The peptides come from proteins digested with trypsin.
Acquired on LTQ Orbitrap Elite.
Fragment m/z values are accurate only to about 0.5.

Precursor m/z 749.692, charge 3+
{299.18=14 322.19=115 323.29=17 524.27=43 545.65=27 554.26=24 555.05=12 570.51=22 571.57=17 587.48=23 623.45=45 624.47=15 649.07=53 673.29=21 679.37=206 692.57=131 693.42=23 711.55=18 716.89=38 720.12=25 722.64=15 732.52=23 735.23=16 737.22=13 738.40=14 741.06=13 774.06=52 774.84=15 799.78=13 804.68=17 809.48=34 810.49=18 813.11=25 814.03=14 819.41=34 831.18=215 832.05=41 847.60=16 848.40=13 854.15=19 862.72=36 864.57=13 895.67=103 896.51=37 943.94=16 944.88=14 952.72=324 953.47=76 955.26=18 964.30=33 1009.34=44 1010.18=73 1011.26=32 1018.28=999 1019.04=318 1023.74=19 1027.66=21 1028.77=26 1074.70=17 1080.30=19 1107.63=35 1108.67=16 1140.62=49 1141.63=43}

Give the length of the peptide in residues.
It contains 18 residues.

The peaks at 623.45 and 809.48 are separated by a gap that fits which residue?
Spacing 186.03 -> tryptophan (W), residue mass 186.08.

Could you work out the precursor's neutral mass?
That works out to 2246.054 Da: (m/z − 1.00728) × 3.

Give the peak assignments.
322.19 → y2
524.27 → y4
623.45 → y5
809.48 → y6
1140.62 → y9
649.07 → y10^2+
692.57 → y11^2+
774.06 → y12^2+
831.18 → y13^2+
895.67 → y14^2+
952.72 → y15^2+
1018.28 → y16^2+
679.37 → y16^3+
587.48 → b5
1107.63 → b9
720.12 → b12^2+
813.11 → b13^2+
862.72 → b14^2+
624.47 → y5 isotope
810.49 → y6 isotope
1108.67 → b9 isotope
1141.63 → y9 isotope

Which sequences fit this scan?
VIMNENYSRPSFWVSDFR - 99%

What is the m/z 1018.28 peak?
The ion y16^2+ accounts for m/z 1018.28: the last 16 residues (MNENYSRPSFWVSDFR), charge 2+.

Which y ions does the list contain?
y2, y4, y5, y6, y9, y10, y11, y12, y13, y14, y15 and y16.

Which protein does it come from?
Uncharacterized protein (Tb11.01.0500, Q384L5), residues 44 to 61.